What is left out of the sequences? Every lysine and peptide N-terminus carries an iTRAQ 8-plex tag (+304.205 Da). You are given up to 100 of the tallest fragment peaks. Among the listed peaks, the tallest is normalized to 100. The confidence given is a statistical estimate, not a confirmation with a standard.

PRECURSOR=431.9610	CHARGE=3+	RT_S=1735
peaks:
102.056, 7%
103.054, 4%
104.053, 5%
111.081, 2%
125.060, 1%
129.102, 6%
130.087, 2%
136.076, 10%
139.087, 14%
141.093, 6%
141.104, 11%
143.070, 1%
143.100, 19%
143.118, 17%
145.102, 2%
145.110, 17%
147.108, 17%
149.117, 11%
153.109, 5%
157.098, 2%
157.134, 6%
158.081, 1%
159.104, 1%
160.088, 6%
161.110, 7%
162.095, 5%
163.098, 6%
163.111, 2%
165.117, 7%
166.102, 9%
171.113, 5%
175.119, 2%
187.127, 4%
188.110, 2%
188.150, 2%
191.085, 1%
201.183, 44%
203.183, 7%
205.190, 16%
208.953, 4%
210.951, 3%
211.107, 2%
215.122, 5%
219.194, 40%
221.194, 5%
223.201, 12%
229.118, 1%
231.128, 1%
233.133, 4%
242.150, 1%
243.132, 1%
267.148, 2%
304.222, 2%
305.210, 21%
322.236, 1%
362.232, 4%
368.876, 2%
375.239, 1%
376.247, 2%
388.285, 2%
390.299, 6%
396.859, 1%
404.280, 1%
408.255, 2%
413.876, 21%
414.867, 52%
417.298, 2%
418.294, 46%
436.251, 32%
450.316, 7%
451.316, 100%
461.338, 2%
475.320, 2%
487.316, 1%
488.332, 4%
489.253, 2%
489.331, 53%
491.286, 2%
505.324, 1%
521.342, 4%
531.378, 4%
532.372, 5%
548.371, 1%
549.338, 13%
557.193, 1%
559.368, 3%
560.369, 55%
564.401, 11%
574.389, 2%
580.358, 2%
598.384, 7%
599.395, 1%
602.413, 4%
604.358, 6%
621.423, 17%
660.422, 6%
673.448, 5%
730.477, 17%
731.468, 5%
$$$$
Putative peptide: LAALGLK, probability 45%; or LAALGIK, probability 45%
Peaks accounted for (top candidate): 451.32 = y1 +K, 564.40 = y2 +L, 621.42 = y3 +G, 418.29 = b1 +L, 489.33 = b2 +A, 560.37 = b3 +A, 673.45 = b4 +L, 730.48 = b5 +G, 390.30 = a1, 461.34 = a2, 532.37 = a3, 242.15 = int. ALG, 305.21 = whole tag

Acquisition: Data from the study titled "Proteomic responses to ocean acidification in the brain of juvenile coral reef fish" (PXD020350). The biological source of the sample is Acanthochromis polyacanthus. The sample: material: whole brain; time: juvenile, 5 weeks old; extract: protein, tryptic peptides, SCX fractionated; mixed channels: control and elevated CO2 (short-term, long-term, inter-generational) for sensitive and tolerant parental phenotypes. Proteolytic enzyme: trypsin. Tandem mass spectra were obtained on Q Exactive HF.